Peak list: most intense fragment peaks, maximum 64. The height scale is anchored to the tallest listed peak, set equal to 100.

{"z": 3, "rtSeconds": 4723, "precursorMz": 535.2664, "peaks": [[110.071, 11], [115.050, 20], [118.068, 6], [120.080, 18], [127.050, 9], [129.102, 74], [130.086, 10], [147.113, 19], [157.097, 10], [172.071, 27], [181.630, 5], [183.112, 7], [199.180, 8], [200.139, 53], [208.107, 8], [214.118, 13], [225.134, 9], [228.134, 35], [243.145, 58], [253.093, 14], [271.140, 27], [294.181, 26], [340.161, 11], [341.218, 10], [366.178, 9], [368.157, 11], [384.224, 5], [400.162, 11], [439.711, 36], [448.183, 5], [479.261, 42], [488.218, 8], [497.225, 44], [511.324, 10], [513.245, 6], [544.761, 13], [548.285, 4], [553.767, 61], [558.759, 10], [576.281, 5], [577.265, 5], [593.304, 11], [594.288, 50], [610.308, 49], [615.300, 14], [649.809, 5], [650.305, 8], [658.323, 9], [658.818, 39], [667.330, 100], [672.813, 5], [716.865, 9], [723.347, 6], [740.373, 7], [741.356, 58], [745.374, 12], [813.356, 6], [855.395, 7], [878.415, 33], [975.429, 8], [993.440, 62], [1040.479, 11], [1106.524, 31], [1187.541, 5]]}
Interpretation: GGGVNLIDHFN[+0.9840]GQFK 99%
PTMs: deamidation on N11; Intensity explained: 87%
Interpreted peaks:
  667.33 y11^2
  129.10 y1-H2O
  993.44 y8
  553.77 y9^2
  243.15 a4
  741.36 y6
  200.14 int(NL-CO)
  594.29 y5
  610.31 y10^2
  497.23 y8^2
  479.26 y4
  658.82 y11-NH3^2
  439.71 y7^2
  228.13 int(NL)
  878.42 y7
  1106.52 y9
  271.14 b4
  172.07 b3
  294.18 y2
  115.05 b2
  147.11 y1
  120.08 F immonium
  253.09 int(DH)
  214.12 int(VN)
  544.76 y9-H2O^2
  745.37 y13^2
  110.07 H immonium
  400.16 int(DHF)
  368.16 b5-NH3
  157.10 int(GV)
  130.09 y1-NH3
  341.22 int(NLI)
  366.18 int(IDH)
  658.32 y11-H2O^2
  716.87 y12^2
  975.43 y8-H2O
  488.22 y8-H2O^2
  513.25 int(IDHF)
  448.18 int(FN[+0.9840]GQ)
  577.27 y5-NH3
  384.22 int(GVNL)

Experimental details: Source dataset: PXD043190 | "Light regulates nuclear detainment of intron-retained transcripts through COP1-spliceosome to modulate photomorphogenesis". The sample comes from Arabidopsis thaliana. Experimental condition: genotype: DCS1 overexpression (YFP tag); treatment: immunoprecipitation bait DCS1 (YFP tag). Protein digestion was performed with trypsin. Acquisition details: instrument Orbitrap Fusion, fragmentation HCD.